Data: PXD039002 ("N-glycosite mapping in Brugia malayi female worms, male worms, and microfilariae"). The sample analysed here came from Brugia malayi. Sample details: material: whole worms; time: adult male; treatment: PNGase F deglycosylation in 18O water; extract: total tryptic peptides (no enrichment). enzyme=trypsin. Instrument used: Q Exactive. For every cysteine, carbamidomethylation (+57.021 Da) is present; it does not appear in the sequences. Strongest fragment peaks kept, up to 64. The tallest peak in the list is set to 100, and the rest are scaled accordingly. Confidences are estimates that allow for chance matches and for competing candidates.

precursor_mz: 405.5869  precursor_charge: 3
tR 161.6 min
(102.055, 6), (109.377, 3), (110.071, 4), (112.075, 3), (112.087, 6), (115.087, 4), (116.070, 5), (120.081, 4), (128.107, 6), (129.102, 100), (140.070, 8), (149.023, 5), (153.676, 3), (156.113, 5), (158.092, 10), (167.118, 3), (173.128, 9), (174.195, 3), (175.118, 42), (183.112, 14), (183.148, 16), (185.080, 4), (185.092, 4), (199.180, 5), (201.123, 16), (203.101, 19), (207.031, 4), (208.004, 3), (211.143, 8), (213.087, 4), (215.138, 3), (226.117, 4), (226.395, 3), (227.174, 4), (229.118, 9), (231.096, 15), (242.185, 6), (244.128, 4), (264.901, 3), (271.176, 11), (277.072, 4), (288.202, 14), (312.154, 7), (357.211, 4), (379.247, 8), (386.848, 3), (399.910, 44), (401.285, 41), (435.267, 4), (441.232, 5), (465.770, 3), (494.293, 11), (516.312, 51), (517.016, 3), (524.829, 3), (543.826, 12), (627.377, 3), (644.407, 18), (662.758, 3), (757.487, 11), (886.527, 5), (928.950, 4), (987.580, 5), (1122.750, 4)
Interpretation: KVTELKDLLR - very strong
Mods: none; Chemical formula: C54H99N15O16; Calculated mass: 1213.7394 Da; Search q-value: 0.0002; Protein match: BMA-SPP-10 (bma-spp-10, A0A1U7F3L5); Position in protein: 64-73; Taxon: Brugia malayi
Fragment annotation:
y1 175.118
y2 288.202
y3 401.285
y4 516.312
y5 644.407
y6 757.487
y6^2+ 379.247
y7 886.527
y8 987.580
y8^2+ 494.293
y9^2+ 543.826
y1-NH3 158.092
y2-NH3 271.176
y5-NH3 627.377
b2-NH3 211.143
b4-NH3 441.232
parent-NH3^3+ 399.910
int. VT-CO 173.128
int. VT-H2O 183.112
int. LL-CO 199.180
int. VT 201.123
int. TE-CO 203.101
int. TE-H2O 213.087
int. LL 227.174
int. DL 229.118
int. TE 231.096
int. LK 242.185
int. KD 244.128
int. LKD 357.211
E immonium 102.055
R-NH3 immonium 112.087